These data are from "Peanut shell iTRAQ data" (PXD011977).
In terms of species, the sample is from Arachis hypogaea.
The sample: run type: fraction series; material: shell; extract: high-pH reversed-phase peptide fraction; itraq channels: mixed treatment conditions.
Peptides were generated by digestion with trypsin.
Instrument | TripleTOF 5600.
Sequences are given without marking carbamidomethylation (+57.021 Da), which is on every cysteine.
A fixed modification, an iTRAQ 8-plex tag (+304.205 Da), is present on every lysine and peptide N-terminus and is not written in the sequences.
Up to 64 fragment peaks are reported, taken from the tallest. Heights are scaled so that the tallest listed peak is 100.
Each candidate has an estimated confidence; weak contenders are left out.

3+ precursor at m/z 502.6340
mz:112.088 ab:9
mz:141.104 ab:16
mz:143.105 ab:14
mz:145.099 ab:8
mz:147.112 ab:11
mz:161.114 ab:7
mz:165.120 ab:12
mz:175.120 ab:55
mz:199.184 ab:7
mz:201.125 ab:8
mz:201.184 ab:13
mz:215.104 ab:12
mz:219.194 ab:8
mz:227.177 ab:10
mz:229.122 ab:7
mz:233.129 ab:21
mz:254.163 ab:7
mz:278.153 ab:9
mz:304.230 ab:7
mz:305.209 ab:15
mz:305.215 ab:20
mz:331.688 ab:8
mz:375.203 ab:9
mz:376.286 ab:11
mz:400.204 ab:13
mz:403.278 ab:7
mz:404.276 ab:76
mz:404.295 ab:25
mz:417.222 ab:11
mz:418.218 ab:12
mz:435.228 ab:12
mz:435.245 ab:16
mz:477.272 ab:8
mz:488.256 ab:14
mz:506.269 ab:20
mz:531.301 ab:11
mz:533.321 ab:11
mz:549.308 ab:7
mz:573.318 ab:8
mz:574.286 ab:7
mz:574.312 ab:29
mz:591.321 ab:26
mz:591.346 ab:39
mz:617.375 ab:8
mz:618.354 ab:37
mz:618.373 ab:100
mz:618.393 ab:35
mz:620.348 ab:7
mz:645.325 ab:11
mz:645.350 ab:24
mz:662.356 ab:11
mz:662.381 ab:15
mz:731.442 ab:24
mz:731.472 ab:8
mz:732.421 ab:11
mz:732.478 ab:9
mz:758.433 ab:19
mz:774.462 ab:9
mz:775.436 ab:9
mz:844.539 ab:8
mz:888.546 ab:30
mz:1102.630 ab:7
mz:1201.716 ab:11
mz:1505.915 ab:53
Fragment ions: 618.373 -> b3 | 404.276 -> b1 | 175.120 -> y1 | 1505.915 -> precursor | 591.346 -> y4 | 888.546 -> y7 | 574.312 -> y4-17 | 645.350 -> y5-17 | 305.215 -> cleaved tag | 758.433 -> y6-17 | 662.381 -> y5 | 376.286 -> a1 | 417.222 -> int(PYR) | 112.088 -> R-17 immonium | 331.688 -> y5(2+) | 844.539 -> b5 | 731.472 -> b4 | 1102.630 -> y9
Match: VVDLLAPYRR [moderate]; VVDILAPYRR [very weak]
The I/L forms fit the peaks equally well.
Observed mass: 1504.880 Da